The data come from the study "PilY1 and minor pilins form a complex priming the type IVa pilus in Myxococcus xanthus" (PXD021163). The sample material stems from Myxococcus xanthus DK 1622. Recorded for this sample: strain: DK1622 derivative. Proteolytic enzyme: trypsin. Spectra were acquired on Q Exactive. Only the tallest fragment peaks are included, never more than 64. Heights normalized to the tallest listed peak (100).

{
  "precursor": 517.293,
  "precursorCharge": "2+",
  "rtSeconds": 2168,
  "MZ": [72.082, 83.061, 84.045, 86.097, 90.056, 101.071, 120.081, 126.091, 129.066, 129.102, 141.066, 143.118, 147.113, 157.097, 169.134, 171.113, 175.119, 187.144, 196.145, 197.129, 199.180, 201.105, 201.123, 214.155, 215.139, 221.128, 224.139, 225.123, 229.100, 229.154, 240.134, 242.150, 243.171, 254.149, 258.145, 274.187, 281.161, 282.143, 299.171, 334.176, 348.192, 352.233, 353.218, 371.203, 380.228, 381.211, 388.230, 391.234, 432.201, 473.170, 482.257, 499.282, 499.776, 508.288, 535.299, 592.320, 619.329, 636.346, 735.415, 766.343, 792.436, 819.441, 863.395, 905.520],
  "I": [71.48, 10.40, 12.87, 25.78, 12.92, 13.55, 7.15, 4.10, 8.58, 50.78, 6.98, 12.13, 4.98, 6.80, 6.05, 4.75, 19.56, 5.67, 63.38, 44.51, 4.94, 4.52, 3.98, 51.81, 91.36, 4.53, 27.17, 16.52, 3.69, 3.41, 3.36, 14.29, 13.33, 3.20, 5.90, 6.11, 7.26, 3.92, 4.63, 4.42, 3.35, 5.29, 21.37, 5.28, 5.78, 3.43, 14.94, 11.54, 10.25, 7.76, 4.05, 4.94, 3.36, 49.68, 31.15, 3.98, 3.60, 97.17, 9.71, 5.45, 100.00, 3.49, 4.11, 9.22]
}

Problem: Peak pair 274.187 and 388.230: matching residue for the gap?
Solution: The match is asparagine (N): gap 114.043, residue mass 114.043.

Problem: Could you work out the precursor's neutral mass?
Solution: 1032.571 Da, the result of (m/z minus 1.00728) times 2.

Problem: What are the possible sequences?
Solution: QLGVTFNVR (prob. 99%)

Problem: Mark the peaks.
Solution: y7 = 792.44, y5 = 636.35, imm(V) = 72.08, a2 = 214.16, internal GV-CO = 129.10, p-H2O++ = 508.29, y4 = 535.30, b2-H2O = 224.14, imm(L/I) = 86.10, y1 = 175.12, b2-NH3 = 225.12, y3 = 388.23, b2 = 242.15, a1 = 101.07, imm(Q-NH3) = 84.05, internal LG-CO = 143.12, y6 = 735.42, y8 = 905.52, b3-H2O = 281.16, imm(F) = 120.08, internal GV = 157.10, y2 = 274.19, internal GVT = 258.15, b4-H2O = 380.23, y3-NH3 = 371.20, internal LG = 171.11, b3 = 299.17, b5-NH3 = 482.26, internal VT = 201.12, b3-NH3 = 282.14, b4-NH3 = 381.21, internal GVT-H2O = 240.13, internal VTF = 348.19

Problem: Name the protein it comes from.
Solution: Outer membrane protein beta-barrel domain-containing protein (MXAN_5716, Q1D0G9), residues 202 to 210.